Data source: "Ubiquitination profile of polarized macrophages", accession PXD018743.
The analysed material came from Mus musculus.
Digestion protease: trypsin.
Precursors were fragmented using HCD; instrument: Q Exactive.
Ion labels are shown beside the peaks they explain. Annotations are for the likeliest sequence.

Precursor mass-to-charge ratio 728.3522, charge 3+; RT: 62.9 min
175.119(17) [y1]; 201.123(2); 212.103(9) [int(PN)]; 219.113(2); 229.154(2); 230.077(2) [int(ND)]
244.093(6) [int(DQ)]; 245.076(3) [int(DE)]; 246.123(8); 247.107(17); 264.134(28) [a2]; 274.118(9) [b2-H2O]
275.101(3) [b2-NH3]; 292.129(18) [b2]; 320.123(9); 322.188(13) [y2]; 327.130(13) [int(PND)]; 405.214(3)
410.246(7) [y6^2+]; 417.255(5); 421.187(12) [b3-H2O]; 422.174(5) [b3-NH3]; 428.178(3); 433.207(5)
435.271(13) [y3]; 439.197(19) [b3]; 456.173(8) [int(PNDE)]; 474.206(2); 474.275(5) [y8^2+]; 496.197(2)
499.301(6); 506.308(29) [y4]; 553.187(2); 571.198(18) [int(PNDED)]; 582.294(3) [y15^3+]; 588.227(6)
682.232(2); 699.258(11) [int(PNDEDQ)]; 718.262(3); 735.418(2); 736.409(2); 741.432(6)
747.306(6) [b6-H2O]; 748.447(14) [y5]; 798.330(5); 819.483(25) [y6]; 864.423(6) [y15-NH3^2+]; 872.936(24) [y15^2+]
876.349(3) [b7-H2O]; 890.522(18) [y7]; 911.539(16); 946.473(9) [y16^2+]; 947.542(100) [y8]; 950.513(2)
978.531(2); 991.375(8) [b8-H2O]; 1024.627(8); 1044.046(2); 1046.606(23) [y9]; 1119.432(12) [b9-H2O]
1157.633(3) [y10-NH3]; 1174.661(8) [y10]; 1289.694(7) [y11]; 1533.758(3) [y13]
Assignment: QYFPNDEDQVGAAK(gg)ALFR
Confidence in the match: 0.99
Also possible: none found
Modified residues: a diglycine remnant of ubiquitin on K14
Error: -4.4 ppm
Share of listed intensity explained: 80%
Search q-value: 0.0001
Measured neutral mass: 2182.035 Da
Order not fixed by the main ion series: Q1-Y2, P4-N5, D6-E7